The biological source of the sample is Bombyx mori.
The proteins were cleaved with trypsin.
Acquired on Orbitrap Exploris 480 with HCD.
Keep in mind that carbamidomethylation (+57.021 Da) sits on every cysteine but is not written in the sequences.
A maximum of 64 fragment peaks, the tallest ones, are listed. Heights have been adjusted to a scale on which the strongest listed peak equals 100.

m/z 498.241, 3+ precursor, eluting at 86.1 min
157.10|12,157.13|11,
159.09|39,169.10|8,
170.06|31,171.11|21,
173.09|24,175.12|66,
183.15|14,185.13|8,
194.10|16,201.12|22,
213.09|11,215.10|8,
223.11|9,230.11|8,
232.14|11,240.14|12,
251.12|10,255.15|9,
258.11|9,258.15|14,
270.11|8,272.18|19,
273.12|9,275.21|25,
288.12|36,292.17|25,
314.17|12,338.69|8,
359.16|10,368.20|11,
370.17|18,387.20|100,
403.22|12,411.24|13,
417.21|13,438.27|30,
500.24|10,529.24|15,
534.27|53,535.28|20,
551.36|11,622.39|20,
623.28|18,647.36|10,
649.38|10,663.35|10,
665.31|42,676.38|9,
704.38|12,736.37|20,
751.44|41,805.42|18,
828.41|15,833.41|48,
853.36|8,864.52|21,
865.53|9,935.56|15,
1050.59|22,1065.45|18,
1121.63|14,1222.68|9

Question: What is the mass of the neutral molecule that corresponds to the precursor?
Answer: Subtract 1.00728 from the m/z and multiply the result by 3: 1491.701 Da.

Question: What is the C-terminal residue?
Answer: R (arginine).

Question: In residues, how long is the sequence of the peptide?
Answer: Residue count: 12.

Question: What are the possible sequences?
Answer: WLKPDGMMFPDR (prob. 99%)

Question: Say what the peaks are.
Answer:
mz,ion
175.12,y1 +R
387.20,y3 +PD
194.10,y3²⁺
534.27,y4 +F
665.31,y5 +M
853.36,y7 +GM
1065.45,y9 +PD
828.41,b7
273.12,y2-NH3
370.17,y3-NH3
411.24,b3-NH3
272.18,a2
270.11,int PDG
159.09,immonium W
Probable second peptide in the scan: LGVTADAIEAIYKK/3 at m/z 497.95, with b2 171.11, y2 275.21, y3 438.27, y4 551.36, y5 622.39, y6 751.44, y7 864.52, y8 935.56, y9 1050.59, y10 1121.63